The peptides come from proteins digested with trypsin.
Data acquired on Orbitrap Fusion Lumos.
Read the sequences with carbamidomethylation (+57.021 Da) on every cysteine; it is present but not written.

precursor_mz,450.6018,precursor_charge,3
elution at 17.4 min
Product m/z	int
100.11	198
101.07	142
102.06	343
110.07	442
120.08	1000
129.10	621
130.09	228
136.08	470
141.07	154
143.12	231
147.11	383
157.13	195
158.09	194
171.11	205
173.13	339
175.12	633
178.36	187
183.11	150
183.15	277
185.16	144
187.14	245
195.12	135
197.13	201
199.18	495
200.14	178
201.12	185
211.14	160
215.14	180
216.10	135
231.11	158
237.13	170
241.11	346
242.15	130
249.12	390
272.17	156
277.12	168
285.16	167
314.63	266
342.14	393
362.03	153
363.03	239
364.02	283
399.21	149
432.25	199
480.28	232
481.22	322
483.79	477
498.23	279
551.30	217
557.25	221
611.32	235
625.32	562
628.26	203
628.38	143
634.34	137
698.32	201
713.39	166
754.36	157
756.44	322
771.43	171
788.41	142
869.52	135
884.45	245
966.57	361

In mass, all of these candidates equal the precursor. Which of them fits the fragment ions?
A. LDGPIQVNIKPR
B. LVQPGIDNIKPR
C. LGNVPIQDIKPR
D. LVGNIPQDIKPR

Option C, LGNVPIQDIKPR. b and y ions that find a matching peak: 2 for A, 2 for B, 9 for C and 6 for D.

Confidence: firm
Peak identities: Q immonium = 101.07, a(2) = 143.12, y(1)-17 = 158.09, b(2) = 171.11, y(1) = 175.12, y(2) = 272.17, b(3) = 285.16, y(8)^2 = 483.79, y(5) = 628.38, y(6) = 756.44, y(7) = 869.52, y(8) = 966.57
Another precursor seems to contribute: HVPM(ox)M(ox)LIGVHGE/3 at m/z 451.22, with b(2) = 237.13, y(3) = 342.14, b(4) = 481.22, y(5) = 498.23, y(6) = 611.32, b(5) = 628.26